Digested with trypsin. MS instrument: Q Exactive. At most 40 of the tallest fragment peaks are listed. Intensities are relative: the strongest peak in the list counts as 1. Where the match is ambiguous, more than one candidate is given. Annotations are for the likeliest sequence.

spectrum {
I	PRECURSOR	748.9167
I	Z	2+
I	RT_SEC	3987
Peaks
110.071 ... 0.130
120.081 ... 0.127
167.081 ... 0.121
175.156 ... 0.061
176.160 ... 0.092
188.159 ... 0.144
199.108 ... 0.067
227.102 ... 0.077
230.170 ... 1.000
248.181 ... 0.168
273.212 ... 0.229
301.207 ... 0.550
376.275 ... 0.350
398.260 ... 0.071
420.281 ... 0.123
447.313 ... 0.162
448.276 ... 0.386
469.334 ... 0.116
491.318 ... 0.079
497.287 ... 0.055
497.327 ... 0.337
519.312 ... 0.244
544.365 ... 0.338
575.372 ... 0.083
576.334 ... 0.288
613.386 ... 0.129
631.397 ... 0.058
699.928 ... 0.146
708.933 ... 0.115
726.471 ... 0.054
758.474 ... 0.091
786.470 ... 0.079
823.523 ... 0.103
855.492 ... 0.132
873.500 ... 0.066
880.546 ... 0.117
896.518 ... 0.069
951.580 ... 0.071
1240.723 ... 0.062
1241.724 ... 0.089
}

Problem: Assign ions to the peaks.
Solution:
* 376.275 = y1
* 447.313 = y2
* 544.365 = y3
* 301.207 = b1
* 448.276 = b2
* 519.312 = b3
* 576.334 = b4
* 786.470 = b6
* 613.386 = y4-H3PO4
* 726.471 = y5-H3PO4
* 823.523 = y6-H3PO4
* 880.546 = y7-H3PO4
* 951.580 = y8-H3PO4
* 855.492 = b7-H3PO4
* 273.212 = a1
* 420.281 = a2
* 491.318 = a3
* 758.474 = a6
* 699.928 = parent-H3PO4 2+
* 120.081 = immonium F
* 230.170 = cleaved tag

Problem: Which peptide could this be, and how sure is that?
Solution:
- (+229.16)-AFAGPLS(+79.97)PAK(+229.16) | very high